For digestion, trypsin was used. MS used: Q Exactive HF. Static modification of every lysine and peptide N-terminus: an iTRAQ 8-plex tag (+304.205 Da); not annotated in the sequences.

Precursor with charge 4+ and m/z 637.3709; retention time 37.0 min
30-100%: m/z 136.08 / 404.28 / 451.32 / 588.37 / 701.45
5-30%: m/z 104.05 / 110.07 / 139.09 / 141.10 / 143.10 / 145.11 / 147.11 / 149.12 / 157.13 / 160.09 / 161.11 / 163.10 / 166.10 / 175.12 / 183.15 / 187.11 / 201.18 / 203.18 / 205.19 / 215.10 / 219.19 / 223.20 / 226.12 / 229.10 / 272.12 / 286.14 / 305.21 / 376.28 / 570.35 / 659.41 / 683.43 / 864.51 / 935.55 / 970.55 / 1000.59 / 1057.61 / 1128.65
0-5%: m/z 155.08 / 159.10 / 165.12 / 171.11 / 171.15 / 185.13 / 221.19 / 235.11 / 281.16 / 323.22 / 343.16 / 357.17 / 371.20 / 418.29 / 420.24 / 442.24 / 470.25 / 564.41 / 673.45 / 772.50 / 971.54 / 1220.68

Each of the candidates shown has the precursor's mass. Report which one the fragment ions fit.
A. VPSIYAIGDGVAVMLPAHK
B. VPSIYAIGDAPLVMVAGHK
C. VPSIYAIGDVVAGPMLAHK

C: VPSIYAIGDVVAGPMLAHK. Per candidate, the matched b and y ions number 9 for A, 7 for B and 12 for C.

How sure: 99%
Marked peaks:
- imm(M), 104.05
- imm(H), 110.07
- imm(Y), 136.08
- internal GP, 155.08
- internal AI-CO, 157.13
- internal IG, 171.11
- internal AI, 185.13
- internal DV-CO, 187.11
- internal DV, 215.10
- internal AGP, 226.12
- internal PM, 229.10
- internal YA, 235.11
- internal GDV, 272.12
- internal IGD, 286.14
- a1, 376.28
- b1, 404.28
- y1, 451.32
- b3-H2O, 570.35
- b3, 588.37
- y3, 659.41
- a4, 673.45
- b4-H2O, 683.43
- b4, 701.45
- y4, 772.50
- b5, 864.51
- b6, 935.55
- y16-NH3++, 971.54
- y6, 1000.59
- y7, 1057.61
- y8, 1128.65
- b9, 1220.68